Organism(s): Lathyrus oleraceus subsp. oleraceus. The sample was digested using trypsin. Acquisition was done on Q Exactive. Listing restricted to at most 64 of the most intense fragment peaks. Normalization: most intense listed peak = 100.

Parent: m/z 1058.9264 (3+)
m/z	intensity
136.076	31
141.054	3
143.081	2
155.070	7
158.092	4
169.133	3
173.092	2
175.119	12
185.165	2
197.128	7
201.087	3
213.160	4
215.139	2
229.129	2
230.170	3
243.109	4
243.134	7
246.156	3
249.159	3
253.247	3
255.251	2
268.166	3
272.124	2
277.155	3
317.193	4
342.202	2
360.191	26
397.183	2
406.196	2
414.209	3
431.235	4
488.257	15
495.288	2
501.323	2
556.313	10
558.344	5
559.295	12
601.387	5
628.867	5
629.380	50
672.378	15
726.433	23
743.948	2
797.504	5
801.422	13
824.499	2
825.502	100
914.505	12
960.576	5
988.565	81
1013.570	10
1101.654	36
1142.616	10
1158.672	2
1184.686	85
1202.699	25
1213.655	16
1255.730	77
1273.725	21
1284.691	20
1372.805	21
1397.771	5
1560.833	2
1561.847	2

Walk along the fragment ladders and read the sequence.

The neutral mass of the precursor (m/z 1058.9264, 3+) is 3173.757 Da.

y fragments, read from the C-terminus, starting with one water and one proton (19.018):
y1 175.119: +156.101 = R
y2 246.156: +71.037 = A
y3 317.193: +71.037 = A
y4 431.235: +114.042 = N
y5 488.257: +57.022 = G
y6 559.295: +71.038 = A
y7 672.378: +113.083 = L/I
y8 801.422: +129.044 = E
y9 914.505: +113.083 = L/I
y10 1013.570: +99.065 = V
y11 1142.616: +129.046 = E
y12 1213.655: +71.039 = A
y13 1284.691: +71.036 = A
y14 1397.771: +113.080 = L/I
y15 1560.833: +163.062 = Y
What is left from the last y ion to MH+: 1613.93 = a stretch that the mass alone does not identify

Series: b; read from: N-terminus; start: a proton (1.007):
b(n) 501.323: +500.316 = a stretch that the mass alone does not identify
b(n) 558.344: +57.021 = G
b(n) 629.380: +71.036 = A
b(n) 726.433: +97.053 = P
b(n) 825.502: +99.069 = V
b(n) 988.565: +163.063 = Y
b(n) 1101.654: +113.089 = L/I
b(n) 1202.699: +101.045 = T
b(n) 1273.725: +71.026 = A
b(n) 1372.805: +99.080 = V

The complement of y 1560.833 lies 242.13 from b 1372.805: possibly E + L/I

Reading, N- to C-terminus: [500.316]GAPVYLTAV[242.13]YLAAEVLELAGNAAR (unresolved stretches are given as masses). L is written for L/I.

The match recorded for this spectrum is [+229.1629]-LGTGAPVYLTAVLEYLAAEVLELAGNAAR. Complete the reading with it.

[+229.1629]-LGT accounts for the 500.316 gap (calc. 500.316).
LE accounts for the 242.13 gap (calc. 242.127).
The whole peptide comes to 3173.754 Da, against 3173.757 measured.

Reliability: 0.99
Peak labels:
175.119,y1
246.156,y2
317.193,y3
431.235,y4
488.257,y5
559.295,y6
672.378,y7
801.422,y8
914.505,y9
1013.570,y10
1142.616,y11
1213.655,y12
1284.691,y13
1397.771,y14
1560.833,y15
501.323,b3
558.344,b4
629.380,b5
726.433,b6
825.502,b7
988.565,b8
1101.654,b9
1202.699,b10
1273.725,b11
1372.805,b12
158.092,y1-NH3
229.129,y2-NH3
414.209,y4-NH3
1184.686,b10-H2O
1255.730,b11-H2O
601.387,a5
797.504,a7
960.576,a8
143.081,AA internal
169.133,PV-CO internal
173.092,TA internal
185.165,VL-CO internal
197.128,PV internal
201.087,AE internal
213.160,VL internal
215.139,LT internal
243.109,AGN internal
243.134,LE internal
249.159,YL-CO internal
268.166,APV internal
272.124,AAE internal
277.155,YL internal
342.202,VLE internal
360.191,PVY internal
406.196,LEY internal
136.076,immonium Y
230.170,whole tag
1561.847,y15 iso1